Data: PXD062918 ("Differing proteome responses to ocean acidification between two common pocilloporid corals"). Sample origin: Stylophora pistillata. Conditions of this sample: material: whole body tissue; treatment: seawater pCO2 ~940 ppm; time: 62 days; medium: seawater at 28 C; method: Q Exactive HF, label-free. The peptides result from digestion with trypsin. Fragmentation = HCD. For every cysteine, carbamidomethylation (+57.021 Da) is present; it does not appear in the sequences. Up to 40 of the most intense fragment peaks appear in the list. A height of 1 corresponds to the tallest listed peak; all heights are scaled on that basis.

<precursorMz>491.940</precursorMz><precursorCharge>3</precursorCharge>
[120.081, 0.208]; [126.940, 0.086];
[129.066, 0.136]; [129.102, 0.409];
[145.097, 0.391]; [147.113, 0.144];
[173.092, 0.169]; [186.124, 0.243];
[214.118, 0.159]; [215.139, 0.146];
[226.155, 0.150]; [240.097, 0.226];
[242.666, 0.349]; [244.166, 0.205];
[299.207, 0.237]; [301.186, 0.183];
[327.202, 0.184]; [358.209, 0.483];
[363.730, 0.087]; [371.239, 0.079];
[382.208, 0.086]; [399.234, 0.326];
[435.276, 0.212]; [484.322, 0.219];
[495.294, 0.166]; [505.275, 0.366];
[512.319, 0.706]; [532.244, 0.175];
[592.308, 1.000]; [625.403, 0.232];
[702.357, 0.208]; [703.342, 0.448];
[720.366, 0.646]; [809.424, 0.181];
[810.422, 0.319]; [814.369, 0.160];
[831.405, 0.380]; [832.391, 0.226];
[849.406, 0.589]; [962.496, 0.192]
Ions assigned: 147.113 is y1 +K, 244.166 is y2 +P, 301.186 is y3 +G, 358.209 is y4 +G, 505.275 is y5 +F, 592.308 is y6 +S, 720.366 is y7 +Q, 849.406 is y8 +E, 962.496 is y9 +I, 186.124 is b2 +GK, 399.234 is b4 +NV, 512.319 is b5 +I, 625.403 is b6 +I, 129.102 is y1-18, 226.155 is y2-18, 702.357 is y7-18, 703.342 is y7-17, 831.405 is y8-18, 832.391 is y8-17, 382.208 is b4-17, 495.294 is b5-17, 371.239 is a4, 484.322 is a5, 214.118 is int. NV, 327.202 is int. NVI, 120.081 is immonium F
Candidate sequences:
1. GKNVIIEQSFGGPK (prob. 99%)
Formula: C66H108N18O20 | Calculated monoisotopic mass: 1472.7987 Da | Bonds covered: 11 of 13 | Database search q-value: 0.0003 | Taxon: Stylophora pistillata | Neutral mass: 1472.798 Da | Order taken from the database: G1-K2, N3-V4